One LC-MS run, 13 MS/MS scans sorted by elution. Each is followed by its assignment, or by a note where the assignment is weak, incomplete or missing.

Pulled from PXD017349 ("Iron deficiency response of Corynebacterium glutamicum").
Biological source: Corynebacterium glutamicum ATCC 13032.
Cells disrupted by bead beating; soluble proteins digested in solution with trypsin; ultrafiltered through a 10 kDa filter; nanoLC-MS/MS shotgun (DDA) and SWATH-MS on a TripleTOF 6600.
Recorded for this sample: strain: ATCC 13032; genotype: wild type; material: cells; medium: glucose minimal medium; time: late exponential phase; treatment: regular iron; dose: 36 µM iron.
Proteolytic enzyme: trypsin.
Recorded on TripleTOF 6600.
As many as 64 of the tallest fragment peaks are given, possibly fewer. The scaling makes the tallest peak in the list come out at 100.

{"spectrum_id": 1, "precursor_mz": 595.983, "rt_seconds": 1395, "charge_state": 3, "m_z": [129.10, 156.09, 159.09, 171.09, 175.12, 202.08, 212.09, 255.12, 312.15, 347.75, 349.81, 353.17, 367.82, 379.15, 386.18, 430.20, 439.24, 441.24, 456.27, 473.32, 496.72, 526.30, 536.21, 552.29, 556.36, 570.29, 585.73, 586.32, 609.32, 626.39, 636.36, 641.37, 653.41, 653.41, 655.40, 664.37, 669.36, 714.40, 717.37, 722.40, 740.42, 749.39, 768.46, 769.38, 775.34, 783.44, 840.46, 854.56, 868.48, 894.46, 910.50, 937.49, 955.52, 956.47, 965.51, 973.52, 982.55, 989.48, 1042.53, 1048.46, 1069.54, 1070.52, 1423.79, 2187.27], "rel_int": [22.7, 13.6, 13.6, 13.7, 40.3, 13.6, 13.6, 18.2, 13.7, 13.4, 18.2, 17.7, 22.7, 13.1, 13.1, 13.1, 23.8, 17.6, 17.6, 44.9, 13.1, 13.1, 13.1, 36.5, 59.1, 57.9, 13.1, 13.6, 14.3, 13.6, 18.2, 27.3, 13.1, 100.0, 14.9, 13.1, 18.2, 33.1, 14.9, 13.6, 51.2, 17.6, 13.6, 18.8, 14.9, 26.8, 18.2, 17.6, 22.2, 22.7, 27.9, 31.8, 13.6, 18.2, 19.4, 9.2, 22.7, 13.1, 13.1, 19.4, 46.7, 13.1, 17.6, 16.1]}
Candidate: EGLRNVAAGSNPM[+15.9949]GIKR
How sure: good
Other contenders: none in contention
Matched peaks: 175.12 -> y1 | 473.32 -> y4 | 570.29 -> b5 | 669.36 -> b6 | 740.42 -> b7 | 868.48 -> b9 | 1069.54 -> b11 | 653.41 -> y6-CH4SO | 982.55 -> y10-CH4SO | 552.29 -> b5-H2O | 722.40 -> b7-H2O | 937.49 -> b10-H2O | 641.37 -> a6

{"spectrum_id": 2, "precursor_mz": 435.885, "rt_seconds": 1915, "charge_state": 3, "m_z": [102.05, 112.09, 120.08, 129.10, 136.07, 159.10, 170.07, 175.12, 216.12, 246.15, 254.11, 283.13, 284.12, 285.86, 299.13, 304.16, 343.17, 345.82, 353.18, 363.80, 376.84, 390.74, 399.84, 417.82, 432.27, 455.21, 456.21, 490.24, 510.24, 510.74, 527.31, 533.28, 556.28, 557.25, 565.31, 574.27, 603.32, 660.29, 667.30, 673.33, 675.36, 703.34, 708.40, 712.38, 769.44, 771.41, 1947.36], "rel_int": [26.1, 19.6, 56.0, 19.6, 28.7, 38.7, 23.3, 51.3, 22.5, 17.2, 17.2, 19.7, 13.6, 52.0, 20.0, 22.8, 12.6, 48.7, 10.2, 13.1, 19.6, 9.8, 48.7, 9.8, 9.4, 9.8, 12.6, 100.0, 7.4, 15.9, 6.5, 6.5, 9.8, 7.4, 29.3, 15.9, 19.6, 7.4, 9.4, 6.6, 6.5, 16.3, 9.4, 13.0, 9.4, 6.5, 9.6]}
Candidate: KSVGSDEIWER
How sure: good
Other contenders: none in contention
Matched peaks: 175.12 -> y1 | 304.16 -> y2 | 490.24 -> y3 | 603.32 -> y4 | 703.34 -> b7 | 556.28 -> b6-H2O | 557.25 -> b6-NH3 | 102.05 -> E immonium | 112.09 -> R-NH3 immonium

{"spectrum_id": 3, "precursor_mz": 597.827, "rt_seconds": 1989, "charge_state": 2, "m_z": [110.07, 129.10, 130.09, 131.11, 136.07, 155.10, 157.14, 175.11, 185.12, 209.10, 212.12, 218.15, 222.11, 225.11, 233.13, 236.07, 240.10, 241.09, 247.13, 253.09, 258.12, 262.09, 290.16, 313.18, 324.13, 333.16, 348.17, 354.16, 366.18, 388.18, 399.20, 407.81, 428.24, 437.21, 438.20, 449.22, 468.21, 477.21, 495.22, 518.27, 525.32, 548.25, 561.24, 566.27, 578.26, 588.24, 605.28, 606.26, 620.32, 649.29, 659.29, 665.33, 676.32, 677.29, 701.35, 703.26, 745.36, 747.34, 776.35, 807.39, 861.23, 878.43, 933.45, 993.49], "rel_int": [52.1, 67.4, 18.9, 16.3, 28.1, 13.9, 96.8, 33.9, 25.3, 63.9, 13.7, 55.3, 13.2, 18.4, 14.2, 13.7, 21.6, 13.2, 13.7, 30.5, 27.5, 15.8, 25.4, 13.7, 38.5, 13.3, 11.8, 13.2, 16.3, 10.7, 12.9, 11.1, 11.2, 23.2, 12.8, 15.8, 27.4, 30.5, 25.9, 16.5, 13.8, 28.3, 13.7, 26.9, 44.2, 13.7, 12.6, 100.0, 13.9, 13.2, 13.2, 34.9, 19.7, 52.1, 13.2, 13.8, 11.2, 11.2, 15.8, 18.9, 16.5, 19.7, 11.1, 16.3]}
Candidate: ALQELDHAVKA
How sure: good
Other contenders: none in contention
Matched peaks: 218.15 -> y2 | 525.32 -> y5 | 807.39 -> b7 | 878.43 -> b8 | 993.49 -> y9-NH3 | 157.14 -> a2 | 110.07 -> H immonium

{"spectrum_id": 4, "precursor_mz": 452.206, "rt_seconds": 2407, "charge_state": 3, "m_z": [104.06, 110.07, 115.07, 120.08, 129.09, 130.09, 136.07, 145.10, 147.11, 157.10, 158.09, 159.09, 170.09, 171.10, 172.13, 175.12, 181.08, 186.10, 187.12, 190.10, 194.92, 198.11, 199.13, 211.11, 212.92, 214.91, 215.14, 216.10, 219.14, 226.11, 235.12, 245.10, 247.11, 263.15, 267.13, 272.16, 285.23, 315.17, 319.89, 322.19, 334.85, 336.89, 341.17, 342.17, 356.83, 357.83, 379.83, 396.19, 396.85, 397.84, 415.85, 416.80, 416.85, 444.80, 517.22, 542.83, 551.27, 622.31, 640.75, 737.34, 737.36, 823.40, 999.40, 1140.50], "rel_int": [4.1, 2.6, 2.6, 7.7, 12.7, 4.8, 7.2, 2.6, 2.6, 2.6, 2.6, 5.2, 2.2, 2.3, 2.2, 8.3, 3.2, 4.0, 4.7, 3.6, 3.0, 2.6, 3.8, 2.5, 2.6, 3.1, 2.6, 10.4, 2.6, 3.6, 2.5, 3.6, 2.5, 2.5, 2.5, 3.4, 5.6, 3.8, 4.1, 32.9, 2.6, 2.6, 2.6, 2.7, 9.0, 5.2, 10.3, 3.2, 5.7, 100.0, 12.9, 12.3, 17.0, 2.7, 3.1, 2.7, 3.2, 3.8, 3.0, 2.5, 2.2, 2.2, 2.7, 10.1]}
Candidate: TNVATMDANDFR
How sure: good
Other contenders: none in contention
Matched peaks: 175.12 -> y1 | 322.19 -> y2 | 551.27 -> y4 | 216.10 -> b2 | 315.17 -> b3 | 158.09 -> y1-NH3 | 267.13 -> y4-H2O(2+) | 120.08 -> F immonium

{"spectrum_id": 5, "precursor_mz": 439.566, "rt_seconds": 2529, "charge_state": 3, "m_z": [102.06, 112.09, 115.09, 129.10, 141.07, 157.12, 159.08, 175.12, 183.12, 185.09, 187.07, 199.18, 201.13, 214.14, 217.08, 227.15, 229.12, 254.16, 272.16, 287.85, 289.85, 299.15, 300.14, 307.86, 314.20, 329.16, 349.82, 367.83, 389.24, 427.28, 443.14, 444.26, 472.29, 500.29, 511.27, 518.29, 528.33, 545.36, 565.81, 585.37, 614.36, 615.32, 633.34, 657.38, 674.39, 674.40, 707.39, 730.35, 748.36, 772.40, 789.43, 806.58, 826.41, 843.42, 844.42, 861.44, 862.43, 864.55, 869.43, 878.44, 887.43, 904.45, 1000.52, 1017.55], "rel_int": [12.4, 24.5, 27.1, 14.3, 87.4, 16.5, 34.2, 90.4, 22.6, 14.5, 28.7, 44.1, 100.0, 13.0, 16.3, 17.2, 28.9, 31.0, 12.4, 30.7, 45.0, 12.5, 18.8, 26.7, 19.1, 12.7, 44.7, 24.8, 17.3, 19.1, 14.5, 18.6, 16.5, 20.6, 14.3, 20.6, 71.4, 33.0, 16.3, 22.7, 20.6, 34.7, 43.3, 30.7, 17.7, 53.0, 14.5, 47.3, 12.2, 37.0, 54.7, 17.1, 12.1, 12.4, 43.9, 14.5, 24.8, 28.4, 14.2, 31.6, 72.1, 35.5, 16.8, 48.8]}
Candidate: ADLLDDETLRR
How sure: firm
Other contenders: none in contention
Matched peaks: 175.12 -> y1 | 545.36 -> y4 | 674.39 -> y5 | 789.43 -> y6 | 904.45 -> y7 | 1017.55 -> y8 | 565.81 -> y9(2+) | 187.07 -> b2 | 314.20 -> y2-NH3 | 427.28 -> y3-NH3 | 214.14 -> y3-NH3(2+) | 528.33 -> y4-NH3 | 657.38 -> y5-NH3 | 772.40 -> y6-NH3 | 887.43 -> y7-NH3 | 1000.52 -> y8-NH3 | 159.08 -> a2 | 272.16 -> a3 | 500.29 -> int ETLR

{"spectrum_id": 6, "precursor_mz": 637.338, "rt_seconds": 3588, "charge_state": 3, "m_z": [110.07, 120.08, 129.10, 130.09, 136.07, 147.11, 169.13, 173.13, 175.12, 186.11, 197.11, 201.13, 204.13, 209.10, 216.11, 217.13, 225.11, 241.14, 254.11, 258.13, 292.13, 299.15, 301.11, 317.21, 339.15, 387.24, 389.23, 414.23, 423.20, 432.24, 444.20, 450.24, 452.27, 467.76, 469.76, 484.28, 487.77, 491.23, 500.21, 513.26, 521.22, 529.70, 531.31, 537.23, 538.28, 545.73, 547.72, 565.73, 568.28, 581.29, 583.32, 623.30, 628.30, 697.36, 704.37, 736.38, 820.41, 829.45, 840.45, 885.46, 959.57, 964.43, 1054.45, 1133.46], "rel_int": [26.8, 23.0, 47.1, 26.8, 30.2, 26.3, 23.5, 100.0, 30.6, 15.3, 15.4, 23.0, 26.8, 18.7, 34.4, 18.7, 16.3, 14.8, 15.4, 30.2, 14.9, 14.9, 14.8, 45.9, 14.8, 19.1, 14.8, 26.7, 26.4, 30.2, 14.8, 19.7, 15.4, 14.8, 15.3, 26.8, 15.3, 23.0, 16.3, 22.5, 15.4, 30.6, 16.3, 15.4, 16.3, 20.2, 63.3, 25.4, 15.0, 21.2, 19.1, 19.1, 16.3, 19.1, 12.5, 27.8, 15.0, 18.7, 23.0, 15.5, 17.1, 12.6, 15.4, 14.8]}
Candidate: SLGSDNAINVVHATVDGLK
How sure: good
Other contenders: none in contention
Matched peaks: 147.11 -> y1 | 317.21 -> y3 | 432.24 -> y4 | 531.31 -> y5 | 840.45 -> y8 | 130.09 -> y1-NH3 | 414.23 -> y4-H2O | 173.13 -> a2 | 301.11 -> int DNA | 110.07 -> H immonium

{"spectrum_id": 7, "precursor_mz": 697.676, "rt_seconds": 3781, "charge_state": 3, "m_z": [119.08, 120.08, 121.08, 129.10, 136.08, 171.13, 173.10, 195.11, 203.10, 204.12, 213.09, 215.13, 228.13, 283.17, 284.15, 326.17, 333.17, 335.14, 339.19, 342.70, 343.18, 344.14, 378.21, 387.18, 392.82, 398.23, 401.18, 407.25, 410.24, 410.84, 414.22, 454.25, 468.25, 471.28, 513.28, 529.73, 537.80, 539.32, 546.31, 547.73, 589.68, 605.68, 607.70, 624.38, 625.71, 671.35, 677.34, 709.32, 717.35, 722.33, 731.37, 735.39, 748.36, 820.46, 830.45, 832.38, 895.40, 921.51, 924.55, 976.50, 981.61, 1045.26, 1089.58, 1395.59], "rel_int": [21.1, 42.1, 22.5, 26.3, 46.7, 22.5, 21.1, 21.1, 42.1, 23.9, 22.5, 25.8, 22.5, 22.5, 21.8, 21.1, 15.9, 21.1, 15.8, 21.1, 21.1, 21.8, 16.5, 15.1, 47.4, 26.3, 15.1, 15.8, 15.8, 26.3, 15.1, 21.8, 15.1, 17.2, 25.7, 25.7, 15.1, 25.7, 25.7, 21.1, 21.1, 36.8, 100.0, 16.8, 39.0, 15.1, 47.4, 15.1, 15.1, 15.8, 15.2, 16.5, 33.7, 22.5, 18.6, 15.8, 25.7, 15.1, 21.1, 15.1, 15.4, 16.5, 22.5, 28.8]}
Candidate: AAFEKGLEDGPDLAMVNSAR
How sure: tentative
Other contenders: none in contention
Matched peaks: 546.31 -> y5 | 677.34 -> y6 | 748.36 -> y7 | 976.50 -> y9 | 401.18 -> b4-H2O

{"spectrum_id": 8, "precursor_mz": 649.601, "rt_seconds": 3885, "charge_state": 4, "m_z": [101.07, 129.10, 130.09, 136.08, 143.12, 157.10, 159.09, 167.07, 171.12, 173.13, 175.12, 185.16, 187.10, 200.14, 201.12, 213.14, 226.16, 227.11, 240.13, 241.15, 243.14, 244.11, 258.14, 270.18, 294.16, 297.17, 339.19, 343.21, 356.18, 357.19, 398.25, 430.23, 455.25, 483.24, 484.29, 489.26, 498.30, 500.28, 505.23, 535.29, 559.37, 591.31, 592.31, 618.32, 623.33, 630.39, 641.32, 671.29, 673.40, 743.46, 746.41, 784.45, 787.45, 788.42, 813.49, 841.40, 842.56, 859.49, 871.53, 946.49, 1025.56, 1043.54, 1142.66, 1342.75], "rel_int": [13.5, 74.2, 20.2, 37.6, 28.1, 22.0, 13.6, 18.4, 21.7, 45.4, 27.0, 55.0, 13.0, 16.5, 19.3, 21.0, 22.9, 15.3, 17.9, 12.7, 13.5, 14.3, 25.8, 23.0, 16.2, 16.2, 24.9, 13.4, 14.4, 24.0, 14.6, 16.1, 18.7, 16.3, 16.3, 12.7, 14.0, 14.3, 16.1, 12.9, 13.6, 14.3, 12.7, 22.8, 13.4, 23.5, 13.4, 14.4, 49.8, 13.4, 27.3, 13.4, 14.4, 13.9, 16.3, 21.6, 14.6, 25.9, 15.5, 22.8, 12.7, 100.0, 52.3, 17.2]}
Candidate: TVNDPGSLGIVLGGSGNGEQIAANKVK
How sure: tentative
Other contenders: none in contention
Matched peaks: 630.39 -> y6 | 871.53 -> y8 | 201.12 -> b2 | 841.40 -> b9 | 129.10 -> y1-H2O | 130.09 -> y1-NH3 | 173.13 -> a2

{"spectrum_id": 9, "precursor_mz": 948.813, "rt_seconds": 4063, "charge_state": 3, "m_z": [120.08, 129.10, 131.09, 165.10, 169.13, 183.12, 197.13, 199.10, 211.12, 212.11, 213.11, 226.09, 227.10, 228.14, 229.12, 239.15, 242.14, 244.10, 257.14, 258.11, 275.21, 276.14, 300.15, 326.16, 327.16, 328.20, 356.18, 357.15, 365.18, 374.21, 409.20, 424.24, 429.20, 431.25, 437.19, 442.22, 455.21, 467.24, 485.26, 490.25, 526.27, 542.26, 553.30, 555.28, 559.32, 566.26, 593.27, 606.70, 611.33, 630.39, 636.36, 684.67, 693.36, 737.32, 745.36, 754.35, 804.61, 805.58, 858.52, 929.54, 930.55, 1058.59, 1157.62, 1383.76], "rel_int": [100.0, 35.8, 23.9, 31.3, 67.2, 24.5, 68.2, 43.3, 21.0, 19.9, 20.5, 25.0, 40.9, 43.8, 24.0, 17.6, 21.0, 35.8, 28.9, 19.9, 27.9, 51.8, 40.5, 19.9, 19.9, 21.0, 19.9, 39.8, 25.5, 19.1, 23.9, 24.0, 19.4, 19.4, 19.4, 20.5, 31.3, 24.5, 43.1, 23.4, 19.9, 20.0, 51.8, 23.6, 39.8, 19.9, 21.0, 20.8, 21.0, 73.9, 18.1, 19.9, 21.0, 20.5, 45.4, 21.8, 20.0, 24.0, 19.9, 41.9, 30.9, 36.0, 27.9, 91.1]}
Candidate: SAFQTTDGTPVINEPEVEALDAGQVKK
How sure: tentative
Other contenders: none in contention
Matched peaks: 275.21 -> y2 | 630.39 -> y6 | 858.52 -> y8 | 929.54 -> y9 | 1058.59 -> y10 | 1383.76 -> y13 | 129.10 -> y1-H2O | 120.08 -> F immonium

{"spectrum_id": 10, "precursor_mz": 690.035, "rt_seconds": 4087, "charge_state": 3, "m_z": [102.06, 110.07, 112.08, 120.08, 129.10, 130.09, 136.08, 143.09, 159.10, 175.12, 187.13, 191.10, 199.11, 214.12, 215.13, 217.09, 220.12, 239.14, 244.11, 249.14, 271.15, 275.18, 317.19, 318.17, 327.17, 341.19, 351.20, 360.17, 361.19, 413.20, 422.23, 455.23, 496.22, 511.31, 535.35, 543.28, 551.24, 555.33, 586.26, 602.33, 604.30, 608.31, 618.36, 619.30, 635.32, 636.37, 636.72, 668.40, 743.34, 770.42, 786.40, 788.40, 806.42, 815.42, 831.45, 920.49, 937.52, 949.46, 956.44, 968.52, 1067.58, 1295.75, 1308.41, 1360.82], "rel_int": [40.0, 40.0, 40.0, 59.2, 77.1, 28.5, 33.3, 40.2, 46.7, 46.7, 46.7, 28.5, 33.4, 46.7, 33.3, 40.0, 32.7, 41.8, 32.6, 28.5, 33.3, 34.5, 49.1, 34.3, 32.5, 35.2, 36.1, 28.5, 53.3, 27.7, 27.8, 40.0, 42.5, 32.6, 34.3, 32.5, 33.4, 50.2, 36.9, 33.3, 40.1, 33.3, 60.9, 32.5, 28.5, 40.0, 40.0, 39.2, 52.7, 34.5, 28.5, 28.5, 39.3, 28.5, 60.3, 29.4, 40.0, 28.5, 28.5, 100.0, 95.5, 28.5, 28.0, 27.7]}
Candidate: AAEQGAFVNIVHGGVTTLQR
How sure: good
Other contenders: none in contention
Matched peaks: 175.12 -> y1 | 618.36 -> y5 | 831.45 -> y8 | 968.52 -> y9 | 1067.58 -> y10 | 110.07 -> H immonium | 120.08 -> F immonium

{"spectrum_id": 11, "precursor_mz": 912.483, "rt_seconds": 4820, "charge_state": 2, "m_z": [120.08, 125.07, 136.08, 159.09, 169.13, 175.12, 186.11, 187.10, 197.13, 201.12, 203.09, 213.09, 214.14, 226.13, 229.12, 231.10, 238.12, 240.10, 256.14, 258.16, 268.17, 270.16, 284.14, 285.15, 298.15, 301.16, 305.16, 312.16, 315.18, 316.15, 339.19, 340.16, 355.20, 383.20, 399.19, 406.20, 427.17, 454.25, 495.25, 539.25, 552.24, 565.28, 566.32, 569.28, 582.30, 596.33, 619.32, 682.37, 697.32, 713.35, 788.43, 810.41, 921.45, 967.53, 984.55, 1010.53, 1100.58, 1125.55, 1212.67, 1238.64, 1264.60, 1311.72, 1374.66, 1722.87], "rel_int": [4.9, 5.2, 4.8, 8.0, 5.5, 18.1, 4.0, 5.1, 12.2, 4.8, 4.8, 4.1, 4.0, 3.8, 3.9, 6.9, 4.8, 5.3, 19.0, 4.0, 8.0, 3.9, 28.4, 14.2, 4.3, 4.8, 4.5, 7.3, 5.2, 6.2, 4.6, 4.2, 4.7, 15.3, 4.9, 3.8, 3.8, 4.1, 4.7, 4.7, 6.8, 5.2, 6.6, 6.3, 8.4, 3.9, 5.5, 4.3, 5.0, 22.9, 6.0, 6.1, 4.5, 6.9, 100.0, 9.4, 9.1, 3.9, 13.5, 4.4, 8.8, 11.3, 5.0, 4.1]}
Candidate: AGTPWVLDPVAVGGLSER
How sure: good
Other contenders: none in contention
Matched peaks: 175.12 -> y1 | 788.43 -> y8 | 984.55 -> y10 | 1212.67 -> y12 | 1311.72 -> y13 | 967.53 -> y10-NH3 | 268.17 -> int PVA | 312.16 -> int DPV

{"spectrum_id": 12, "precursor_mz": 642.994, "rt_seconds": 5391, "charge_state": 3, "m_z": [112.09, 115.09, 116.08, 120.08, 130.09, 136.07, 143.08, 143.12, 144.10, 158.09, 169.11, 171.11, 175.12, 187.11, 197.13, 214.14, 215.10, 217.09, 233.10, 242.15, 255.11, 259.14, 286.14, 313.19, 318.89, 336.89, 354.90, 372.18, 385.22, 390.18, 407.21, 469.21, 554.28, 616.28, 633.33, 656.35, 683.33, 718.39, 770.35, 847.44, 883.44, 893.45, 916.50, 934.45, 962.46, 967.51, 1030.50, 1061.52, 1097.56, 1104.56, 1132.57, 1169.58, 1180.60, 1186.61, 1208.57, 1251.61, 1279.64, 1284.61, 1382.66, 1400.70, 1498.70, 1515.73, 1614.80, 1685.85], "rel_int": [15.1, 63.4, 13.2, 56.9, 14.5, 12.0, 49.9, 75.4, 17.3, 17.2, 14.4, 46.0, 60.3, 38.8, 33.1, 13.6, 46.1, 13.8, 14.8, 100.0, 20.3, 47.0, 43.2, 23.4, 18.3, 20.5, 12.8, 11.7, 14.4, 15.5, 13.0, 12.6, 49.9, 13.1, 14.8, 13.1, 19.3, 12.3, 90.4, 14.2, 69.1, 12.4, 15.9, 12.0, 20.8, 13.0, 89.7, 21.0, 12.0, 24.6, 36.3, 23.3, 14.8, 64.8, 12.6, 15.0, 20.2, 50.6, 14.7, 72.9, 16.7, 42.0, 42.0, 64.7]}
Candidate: AAVAVDVDRFLSEFMTR
How sure: firm
Other contenders: none in contention
Matched peaks: 175.12 -> y1 | 407.21 -> y3 | 554.28 -> y4 | 683.33 -> y5 | 770.35 -> y6 | 883.44 -> y7 | 1030.50 -> y8 | 1186.61 -> y9 | 1400.70 -> y11 | 1515.73 -> y12 | 1614.80 -> y13 | 1685.85 -> y14 | 143.08 -> b2 | 242.15 -> b3 | 313.19 -> b4 | 158.09 -> y1-NH3 | 259.14 -> y2-NH3 | 390.18 -> y3-NH3 | 1169.58 -> y9-NH3 | 1284.61 -> y10-NH3 | 1498.70 -> y12-NH3 | 115.09 -> a2 | 143.12 -> int AV-CO | 171.11 -> int AV | 187.11 -> int VD-CO | 215.10 -> int VD | 233.10 -> int MT | 286.14 -> int AVD | 112.09 -> R-NH3 immonium | 120.08 -> F immonium

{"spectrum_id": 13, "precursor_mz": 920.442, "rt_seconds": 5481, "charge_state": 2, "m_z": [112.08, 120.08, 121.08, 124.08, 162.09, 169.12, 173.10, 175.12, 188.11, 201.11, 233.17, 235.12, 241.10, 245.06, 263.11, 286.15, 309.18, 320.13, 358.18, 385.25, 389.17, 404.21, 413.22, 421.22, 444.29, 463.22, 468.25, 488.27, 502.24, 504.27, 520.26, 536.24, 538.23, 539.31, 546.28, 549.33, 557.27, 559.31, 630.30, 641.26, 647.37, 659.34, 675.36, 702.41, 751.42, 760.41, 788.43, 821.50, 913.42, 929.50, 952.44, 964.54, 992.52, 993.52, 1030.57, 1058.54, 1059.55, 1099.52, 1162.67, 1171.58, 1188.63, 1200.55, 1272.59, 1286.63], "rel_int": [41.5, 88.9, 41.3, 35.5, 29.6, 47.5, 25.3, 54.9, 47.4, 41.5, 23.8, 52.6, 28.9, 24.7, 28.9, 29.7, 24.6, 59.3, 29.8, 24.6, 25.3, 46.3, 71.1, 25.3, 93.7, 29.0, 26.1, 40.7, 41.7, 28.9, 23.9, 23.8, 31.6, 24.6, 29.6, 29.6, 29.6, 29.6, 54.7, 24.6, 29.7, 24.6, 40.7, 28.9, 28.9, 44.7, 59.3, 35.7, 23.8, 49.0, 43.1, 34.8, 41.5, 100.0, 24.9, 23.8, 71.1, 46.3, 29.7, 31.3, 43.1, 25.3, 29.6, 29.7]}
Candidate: SFDGFDLEEVAADLGVR
How sure: good
Other contenders: none in contention
Matched peaks: 175.12 -> y1 | 444.29 -> y4 | 559.31 -> y5 | 929.50 -> y9 | 1058.54 -> y10 | 1286.63 -> y12 | 120.08 -> F immonium
Likely also present: IFREEIFGPVLSVATFSDFDEAIR (3+), giving 788.43 -> b6 | 952.44 -> y8 | 992.52 -> b8 | 1200.55 -> y10